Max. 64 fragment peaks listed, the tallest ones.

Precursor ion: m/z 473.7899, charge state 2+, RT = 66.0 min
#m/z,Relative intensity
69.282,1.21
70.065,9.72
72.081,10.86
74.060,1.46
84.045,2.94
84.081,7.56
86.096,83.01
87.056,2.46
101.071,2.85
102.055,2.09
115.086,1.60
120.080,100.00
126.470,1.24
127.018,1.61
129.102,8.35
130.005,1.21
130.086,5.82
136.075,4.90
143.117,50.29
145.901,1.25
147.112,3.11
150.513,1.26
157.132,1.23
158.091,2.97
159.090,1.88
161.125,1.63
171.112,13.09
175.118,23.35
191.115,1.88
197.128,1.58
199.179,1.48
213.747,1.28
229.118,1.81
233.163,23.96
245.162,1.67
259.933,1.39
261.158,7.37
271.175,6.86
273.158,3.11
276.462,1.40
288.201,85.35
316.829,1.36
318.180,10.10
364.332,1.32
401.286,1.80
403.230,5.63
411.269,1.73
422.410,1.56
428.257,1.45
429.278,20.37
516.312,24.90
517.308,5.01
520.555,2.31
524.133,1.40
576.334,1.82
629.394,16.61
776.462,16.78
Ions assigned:
y1: 175.118
y2: 288.201
y3: 403.230
y4: 516.312
y5: 629.394
y6: 776.462
b2: 171.112
b3: 318.180
y1-NH3: 158.091
y2-NH3: 271.175
a2: 143.117
internal ID: 229.118
internal LF-CO: 233.163
internal LF: 261.158
imm L/I: 86.096
imm F: 120.080
Match: GLFIIDIR
Certainty: 99%
Not ruled out: nothing close
Chemical formula: C45H75N11O11; Calculated mass: 945.5648 Da; Precursor mass error: +0.5 ppm; Share of listed intensity explained: 78%; Bonds covered: 6 of 7; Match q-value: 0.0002; Measured neutral mass: 945.565 Da

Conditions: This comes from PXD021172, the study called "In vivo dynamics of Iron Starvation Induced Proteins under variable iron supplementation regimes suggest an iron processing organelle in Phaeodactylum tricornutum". The sample derives from Phaeodactylum tricornutum. The digesting enzyme was trypsin. Acquired on Q Exactive Plus.